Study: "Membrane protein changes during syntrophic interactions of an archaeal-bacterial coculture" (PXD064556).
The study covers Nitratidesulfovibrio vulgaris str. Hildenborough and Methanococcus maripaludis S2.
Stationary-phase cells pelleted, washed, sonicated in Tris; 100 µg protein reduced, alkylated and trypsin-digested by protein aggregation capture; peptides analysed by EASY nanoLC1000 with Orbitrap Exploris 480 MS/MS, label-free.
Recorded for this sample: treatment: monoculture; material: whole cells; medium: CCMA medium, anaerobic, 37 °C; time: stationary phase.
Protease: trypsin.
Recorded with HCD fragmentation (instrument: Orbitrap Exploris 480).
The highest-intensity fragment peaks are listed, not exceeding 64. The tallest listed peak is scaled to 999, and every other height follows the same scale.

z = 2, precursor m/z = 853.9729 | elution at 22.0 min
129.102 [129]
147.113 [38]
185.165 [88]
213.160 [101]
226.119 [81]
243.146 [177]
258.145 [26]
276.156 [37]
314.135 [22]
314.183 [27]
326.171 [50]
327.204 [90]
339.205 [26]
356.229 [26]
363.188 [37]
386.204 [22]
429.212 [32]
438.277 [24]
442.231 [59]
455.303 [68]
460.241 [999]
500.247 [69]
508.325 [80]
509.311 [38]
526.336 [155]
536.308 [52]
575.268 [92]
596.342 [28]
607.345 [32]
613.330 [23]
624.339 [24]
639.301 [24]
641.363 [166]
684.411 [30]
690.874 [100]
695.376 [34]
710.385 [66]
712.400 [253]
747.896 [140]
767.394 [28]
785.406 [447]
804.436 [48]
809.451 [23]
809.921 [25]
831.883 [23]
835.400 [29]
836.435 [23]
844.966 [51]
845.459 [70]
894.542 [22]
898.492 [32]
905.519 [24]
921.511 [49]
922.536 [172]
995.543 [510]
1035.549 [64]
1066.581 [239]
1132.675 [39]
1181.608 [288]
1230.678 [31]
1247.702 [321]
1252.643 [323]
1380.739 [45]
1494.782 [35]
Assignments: 147.113 = y1+ +K, 276.156 = y2+ +E, 363.188 = y3+ +S, 460.241 = y4+ +P, 575.268 = y5+ +D, 785.406 = y7+ +PL, 898.492 = y8+ +L, 995.543 = y9+ +P, 1066.581 = y10+ +A, 1181.608 = y11+ +D, 1252.643 = y12+ +A, 1380.739 = y13+ +K, 690.874 = y13++, 1494.782 = y14+ +N, 747.896 = y14++, 804.436 = y15++ +L, 213.160 = b2+ +VL, 327.204 = b3+ +N, 455.303 = b4+ +K, 526.336 = b5+ +A, 641.363 = b6+ +D, 712.400 = b7+ +A, 809.451 = b8+ +P, 922.536 = b9+ +L, 1132.675 = b11+ +PL, 1247.702 = b12+ +D, 129.102 = y1-H2O+, 258.145 = y2-H2O+, 442.231 = y4-H2O+, 767.394 = y7-H2O+, 438.277 = b4-NH3+, 508.325 = b5-H2O+, 509.311 = b5-NH3+, 624.339 = b6-NH3+, 695.376 = b7-NH3+, 905.519 = b9-NH3+, 1230.678 = b12-NH3+, 185.165 = a2+, 894.542 = a9+, 844.966 = p-H2O++, 845.459 = p-NH3++, 243.146 = int NK, 314.135 = int PSE, 314.183 = int NKA, 326.171 = int PLD, 356.229 = int LNK, 386.204 = int KADA, 429.212 = int NKAD, 536.308 = int PLPLD, 639.301 = int PLDPSE
Call: VLNKADAPLPLDPSEK, near certain, 99%
PTMs: none
Molecular formula: C76H127N19O25
Calculated monoisotopic mass: 1705.9251 Da
Precursor mass error: +3.6 ppm
Share of listed intensity explained: 91%
Backbone bonds with an ion: 14 of 15
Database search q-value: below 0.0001
Observed mass: 1705.931 Da
Residues whose order the peaks leave open: P10-L11